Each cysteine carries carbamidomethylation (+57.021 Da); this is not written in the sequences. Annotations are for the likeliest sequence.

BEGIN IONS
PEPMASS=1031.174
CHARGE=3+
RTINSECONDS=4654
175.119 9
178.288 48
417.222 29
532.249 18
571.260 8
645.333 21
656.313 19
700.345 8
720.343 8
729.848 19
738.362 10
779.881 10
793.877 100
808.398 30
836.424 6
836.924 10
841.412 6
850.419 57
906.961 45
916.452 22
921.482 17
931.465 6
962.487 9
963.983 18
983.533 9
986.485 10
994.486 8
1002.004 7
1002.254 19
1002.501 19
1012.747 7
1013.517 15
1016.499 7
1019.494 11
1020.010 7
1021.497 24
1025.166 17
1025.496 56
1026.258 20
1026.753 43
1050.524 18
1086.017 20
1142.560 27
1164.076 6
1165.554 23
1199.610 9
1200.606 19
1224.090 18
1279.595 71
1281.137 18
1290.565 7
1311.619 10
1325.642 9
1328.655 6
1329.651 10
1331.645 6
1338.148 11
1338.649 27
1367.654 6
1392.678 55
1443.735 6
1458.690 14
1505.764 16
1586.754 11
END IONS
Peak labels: [(175.119, "y1"), (417.222, "y4"), (532.249, "y5"), (645.333, "y6"), (808.398, "y7"), (921.482, "y8"), (1050.524, "y9"), (1165.554, "y10"), (1279.595, "y11"), (1392.678, "y12"), (1505.764, "y13"), (1367.654, "y23^2"), (571.260, "b9^2"), (1311.619, "b11"), (656.313, "b11^2"), (1458.690, "b12"), (729.848, "b12^2"), (1586.754, "b13"), (793.877, "b13^2"), (850.419, "b14^2"), (906.961, "b15^2"), (963.983, "b16^2"), (1021.497, "b17^2"), (1086.017, "b18^2"), (1142.560, "b19^2"), (1224.090, "b20^2"), (1338.148, "b22^2"), (841.412, "b14-18^2"), (1025.166, "parent-18^3"), (1025.496, "parent-17^3"), (1338.649, "b22^2 isotope")]
Candidates, best first:
  FPLHEMRDDVAFQIINDELYLDGNAR, 99%
Mods: none
Molecular formula: C137H207N37O43S
Monoisotopic mass: 3090.4869 Da
Backbone bonds with an ion: 15 of 25

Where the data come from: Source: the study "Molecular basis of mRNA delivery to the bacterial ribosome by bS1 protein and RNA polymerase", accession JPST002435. The origin of the sample is Escherichia coli. The protein sample was treated with trypsin for digestion. For these measurements the instrument was Orbitrap Fusion Lumos and fragmentation was done by HCD.